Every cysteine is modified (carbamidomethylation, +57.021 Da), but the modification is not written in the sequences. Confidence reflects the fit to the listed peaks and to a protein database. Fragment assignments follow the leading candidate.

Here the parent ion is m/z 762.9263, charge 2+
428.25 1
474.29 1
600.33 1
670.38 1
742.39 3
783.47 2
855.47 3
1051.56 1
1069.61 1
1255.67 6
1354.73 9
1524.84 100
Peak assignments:
* 474.29 = y4
* 742.39 = y6
* 855.47 = y7
* 428.25 = y7^2+
* 1069.61 = y8
* 1255.67 = y10
* 1354.73 = y11
* 670.38 = b6
* 783.47 = b7
* 1051.56 = b9
* 1524.84 = p
Possible sequences:
#1 AVVGEK(hib)IMHDVIK	90%
Formula: C68H117N17O20S
Neutral mass: 1523.838 Da
Stretches of unproven order: A1-V2, G4-E5, M8-H9, D10-K13

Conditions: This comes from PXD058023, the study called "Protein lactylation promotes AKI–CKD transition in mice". Species: Mus musculus. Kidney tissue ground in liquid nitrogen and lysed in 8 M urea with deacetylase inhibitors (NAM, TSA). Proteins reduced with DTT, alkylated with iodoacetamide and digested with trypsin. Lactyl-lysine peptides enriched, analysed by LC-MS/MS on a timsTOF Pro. Proteins were digested with trypsin. Spectra from timsTOF Pro. Note that fragments of known charge are reported as if singly charged.